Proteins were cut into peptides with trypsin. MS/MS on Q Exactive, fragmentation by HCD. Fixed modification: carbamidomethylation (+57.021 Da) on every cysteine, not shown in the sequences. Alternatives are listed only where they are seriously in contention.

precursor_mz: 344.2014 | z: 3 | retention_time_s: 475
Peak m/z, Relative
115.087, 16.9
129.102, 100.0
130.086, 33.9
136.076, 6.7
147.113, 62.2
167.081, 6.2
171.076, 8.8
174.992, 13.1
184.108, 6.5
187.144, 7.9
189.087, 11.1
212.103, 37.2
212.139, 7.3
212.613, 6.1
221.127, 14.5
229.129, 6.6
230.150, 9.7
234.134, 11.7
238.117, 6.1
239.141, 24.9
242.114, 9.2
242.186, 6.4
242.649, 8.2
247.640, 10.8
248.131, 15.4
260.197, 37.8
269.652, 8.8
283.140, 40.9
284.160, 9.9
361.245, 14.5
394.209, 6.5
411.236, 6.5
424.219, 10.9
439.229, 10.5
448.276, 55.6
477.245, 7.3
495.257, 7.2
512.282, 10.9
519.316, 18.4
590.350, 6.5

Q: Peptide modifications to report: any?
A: Negative.

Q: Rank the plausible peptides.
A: TKPNAASTLK, 99%

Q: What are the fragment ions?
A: 129.102 = y1-H2O, 130.086 = y1-NH3, 147.113 = y1, 171.076 = int. ST-H2O, 184.108 = int. PN-CO, 189.087 = int. ST, 212.103 = int. PN, 212.139 = b2-H2O, 212.613 = b4-NH3²⁺, 221.127 = b4²⁺, 230.150 = b2, 242.186 = y2-H2O, 247.640 = b5-H2O²⁺, 248.131 = b5-NH3²⁺, 260.197 = y2, 283.140 = int. PNA, 361.245 = y3, 411.236 = int. KPNA, 424.219 = b4-NH3, 448.276 = y4, 495.257 = b5-NH3, 512.282 = b5, 519.316 = y5, 590.350 = y6

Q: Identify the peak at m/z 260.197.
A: m/z 260.197 is labelled y2, which refers to the last 2 residues (LK), charge 1+.